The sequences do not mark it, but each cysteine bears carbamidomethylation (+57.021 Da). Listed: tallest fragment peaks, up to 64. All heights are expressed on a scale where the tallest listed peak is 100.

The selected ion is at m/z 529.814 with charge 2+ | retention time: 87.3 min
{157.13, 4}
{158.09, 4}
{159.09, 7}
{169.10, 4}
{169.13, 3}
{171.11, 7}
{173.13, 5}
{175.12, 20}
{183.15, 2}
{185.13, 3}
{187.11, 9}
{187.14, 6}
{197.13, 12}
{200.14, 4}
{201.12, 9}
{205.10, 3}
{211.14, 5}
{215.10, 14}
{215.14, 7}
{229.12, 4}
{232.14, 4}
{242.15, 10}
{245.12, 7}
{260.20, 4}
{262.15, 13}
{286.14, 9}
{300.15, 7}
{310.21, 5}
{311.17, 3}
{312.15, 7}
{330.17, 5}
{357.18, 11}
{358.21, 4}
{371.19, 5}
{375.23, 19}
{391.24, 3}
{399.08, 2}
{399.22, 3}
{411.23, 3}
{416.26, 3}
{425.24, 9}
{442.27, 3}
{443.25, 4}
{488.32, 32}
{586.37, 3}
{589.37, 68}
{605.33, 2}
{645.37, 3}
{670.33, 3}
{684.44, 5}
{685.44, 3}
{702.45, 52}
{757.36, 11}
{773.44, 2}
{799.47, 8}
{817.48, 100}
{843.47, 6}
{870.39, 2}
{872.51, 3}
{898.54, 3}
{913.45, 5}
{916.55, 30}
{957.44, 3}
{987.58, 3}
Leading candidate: AAVDLTLISR
Chance of being right: 0.99
Other candidates: -
Formula: C46H83N13O15
Theoretical neutral mass: 1057.6132 Da
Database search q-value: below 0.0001
Protein: PAN domain protein (SPO0133, Q5LWT4)
Protein positions: 517-526
Taxon: Ruegeria pomeroyi
Observed mass: 1057.613 Da
Order not shown by the fragments: none
Peak assignments:
{157.13, 4} = unassigned
{158.09, 4} = y1-NH3+
{159.09, 7} = unassigned
{169.10, 4} = unassigned
{169.13, 3} = unassigned
{171.11, 7} = internal AV
{173.13, 5} = internal IS-CO
{175.12, 20} = y1+
{183.15, 2} = unassigned
{185.13, 3} = unassigned
{187.11, 9} = internal VD-CO
{187.14, 6} = internal LT-CO
{197.13, 12} = internal LT-H2O
{200.14, 4} = unassigned
{201.12, 9} = internal IS
{205.10, 3} = unassigned
{211.14, 5} = unassigned
{215.10, 14} = internal VD
{215.14, 7} = internal LT
{229.12, 4} = internal DL
{232.14, 4} = unassigned
{242.15, 10} = b3+
{245.12, 7} = y2-NH3+
{260.20, 4} = unassigned
{262.15, 13} = y2+
{286.14, 9} = internal AVD
{300.15, 7} = unassigned
{310.21, 5} = unassigned
{311.17, 3} = unassigned
{312.15, 7} = internal DLT-H2O
{330.17, 5} = internal DLT
{357.18, 11} = b4+
{358.21, 4} = y3-NH3+
{371.19, 5} = unassigned
{375.23, 19} = y3+
{391.24, 3} = unassigned
{399.08, 2} = unassigned
{399.22, 3} = internal AVDL
{411.23, 3} = unassigned
{416.26, 3} = unassigned
{425.24, 9} = unassigned
{442.27, 3} = unassigned
{443.25, 4} = internal DLTL
{488.32, 32} = y4+
{586.37, 3} = unassigned
{589.37, 68} = y5+
{605.33, 2} = unassigned
{645.37, 3} = unassigned
{670.33, 3} = unassigned
{684.44, 5} = y6-H2O+
{685.44, 3} = unassigned
{702.45, 52} = y6+
{757.36, 11} = unassigned
{773.44, 2} = unassigned
{799.47, 8} = y7-H2O+
{817.48, 100} = y7+
{843.47, 6} = unassigned
{870.39, 2} = unassigned
{872.51, 3} = unassigned
{898.54, 3} = y8-H2O+
{913.45, 5} = unassigned
{916.55, 30} = y8+
{957.44, 3} = unassigned
{987.58, 3} = y9+

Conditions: Species in the dataset: Alteromonas macleodii and Ruegeria pomeroyi DSS-3. Sample conditions: strain: DSS-3; material: cells; medium: acetate. Enzyme used for proteolysis: trypsin. Spectrometer: Orbitrap Fusion.